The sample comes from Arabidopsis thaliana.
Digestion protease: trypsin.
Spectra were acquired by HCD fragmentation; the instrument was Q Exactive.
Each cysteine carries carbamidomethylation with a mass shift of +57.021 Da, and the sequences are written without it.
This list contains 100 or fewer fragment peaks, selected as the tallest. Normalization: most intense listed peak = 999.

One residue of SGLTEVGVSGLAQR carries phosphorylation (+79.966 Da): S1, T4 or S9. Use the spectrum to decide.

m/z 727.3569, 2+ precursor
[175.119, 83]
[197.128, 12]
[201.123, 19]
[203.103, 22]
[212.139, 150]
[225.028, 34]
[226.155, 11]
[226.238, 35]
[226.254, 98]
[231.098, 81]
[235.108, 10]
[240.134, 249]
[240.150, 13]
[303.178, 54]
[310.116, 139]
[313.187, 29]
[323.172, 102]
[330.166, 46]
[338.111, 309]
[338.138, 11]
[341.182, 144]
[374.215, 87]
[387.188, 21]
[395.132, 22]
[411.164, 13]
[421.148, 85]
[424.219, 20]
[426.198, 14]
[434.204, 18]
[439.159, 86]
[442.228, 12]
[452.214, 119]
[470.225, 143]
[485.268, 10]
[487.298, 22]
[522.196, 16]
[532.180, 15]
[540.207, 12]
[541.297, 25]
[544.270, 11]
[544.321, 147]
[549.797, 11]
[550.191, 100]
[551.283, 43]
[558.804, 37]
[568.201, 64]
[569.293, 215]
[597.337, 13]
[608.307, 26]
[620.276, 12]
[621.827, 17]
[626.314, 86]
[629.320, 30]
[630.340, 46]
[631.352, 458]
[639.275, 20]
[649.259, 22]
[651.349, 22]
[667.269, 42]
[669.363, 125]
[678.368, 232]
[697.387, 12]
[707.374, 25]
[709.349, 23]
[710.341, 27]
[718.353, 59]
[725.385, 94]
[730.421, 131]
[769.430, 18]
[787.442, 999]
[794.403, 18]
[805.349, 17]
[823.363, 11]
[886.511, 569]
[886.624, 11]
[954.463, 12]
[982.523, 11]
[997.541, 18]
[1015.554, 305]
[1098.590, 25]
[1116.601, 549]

Compatible with b3 at 338.111, y11++ at 558.804 and y11 at 1116.601: S1. Not compatible: T4. Putting the modification on S1 matches y8 at 787.442, y9 at 886.511 and y11 at 1116.601; putting it on S9 does not. Answer: S1 (S[+79.9663]GLTEVGVSGLAQR).

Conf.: firm, 99%
Matched peaks:
787.442,y8
886.511,y9
1116.601,y11
631.352,y6
338.111,b3
1015.554,y10
240.134,b3-H3PO4
678.368,precursor-H3PO4++
569.293,b6-H3PO4
544.321,y5
341.182,b4-H3PO4
470.225,b5-H3PO4
310.116,a3
730.421,y7
550.191,b5-H2O
725.385,b8-H3PO4
374.215,y3
626.314,b7-H3PO4
439.159,b4
421.148,b4-H2O
175.119,y1
231.098,internal TE
568.201,b5
718.353,precursor-H2O++
303.178,y2
330.166,internal TEV
667.269,b6
558.804,y11++
225.028,b2
313.187,internal LAQ
1098.590,y11-H2O
487.298,y4
203.103,internal TE-CO
649.259,b6-H2O
387.188,internal TEVG
639.275,a6
997.541,y10-H2O
769.430,y8-H2O
805.349,b8-H2O
411.164,a4
540.207,a5
982.523,b11-H3PO4
823.363,b8
549.797,y11-H2O++